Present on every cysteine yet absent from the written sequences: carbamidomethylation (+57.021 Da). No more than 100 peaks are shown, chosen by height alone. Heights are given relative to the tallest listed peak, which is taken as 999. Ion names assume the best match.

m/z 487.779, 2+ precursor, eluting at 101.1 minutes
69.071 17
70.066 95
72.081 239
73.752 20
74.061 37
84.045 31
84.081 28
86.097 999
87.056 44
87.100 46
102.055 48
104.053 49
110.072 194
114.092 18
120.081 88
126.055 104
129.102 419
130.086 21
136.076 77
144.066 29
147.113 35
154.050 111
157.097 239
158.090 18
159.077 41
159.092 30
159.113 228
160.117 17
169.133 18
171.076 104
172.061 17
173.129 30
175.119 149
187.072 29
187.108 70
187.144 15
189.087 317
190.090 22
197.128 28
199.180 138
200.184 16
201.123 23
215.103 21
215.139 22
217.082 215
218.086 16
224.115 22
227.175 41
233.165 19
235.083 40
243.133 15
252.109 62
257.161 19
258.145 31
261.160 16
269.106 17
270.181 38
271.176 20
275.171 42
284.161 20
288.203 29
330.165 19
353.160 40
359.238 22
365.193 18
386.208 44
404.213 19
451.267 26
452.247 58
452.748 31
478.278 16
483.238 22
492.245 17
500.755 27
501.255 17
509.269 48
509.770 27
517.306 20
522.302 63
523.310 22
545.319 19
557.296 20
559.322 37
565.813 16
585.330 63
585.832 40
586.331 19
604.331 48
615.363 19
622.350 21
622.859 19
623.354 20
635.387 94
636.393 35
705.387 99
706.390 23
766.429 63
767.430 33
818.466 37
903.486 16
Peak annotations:
86.097,imm(L/I)
129.102,a1
157.097,b1
705.387,y6
102.055,imm(E)
604.331,y5
87.100,imm(L/I) iso1
386.208,y3-H2O
275.171,y2
270.181,b2
818.466,y7
74.061,imm(T)
147.113,y1
84.045,imm(E-H2O)
258.145,y2-NH3
84.081,imm(K-NH3)
706.390,y6 iso1
130.086,y1-NH3
517.306,y4
257.161,y2-H2O
330.165,int. SIE
404.213,y3
Peptide: [Carbamyl]-IITSIEQK
Match probability: 0.75
Observed mass: 973.543 Da

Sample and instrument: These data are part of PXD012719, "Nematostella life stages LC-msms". The sample is from Nematostella vectensis. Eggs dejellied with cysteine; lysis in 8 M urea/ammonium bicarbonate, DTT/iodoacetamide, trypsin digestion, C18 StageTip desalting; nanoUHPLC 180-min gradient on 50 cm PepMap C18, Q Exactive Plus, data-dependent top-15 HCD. The protein sample was treated with trypsin for digestion. Fragmentation used: HCD.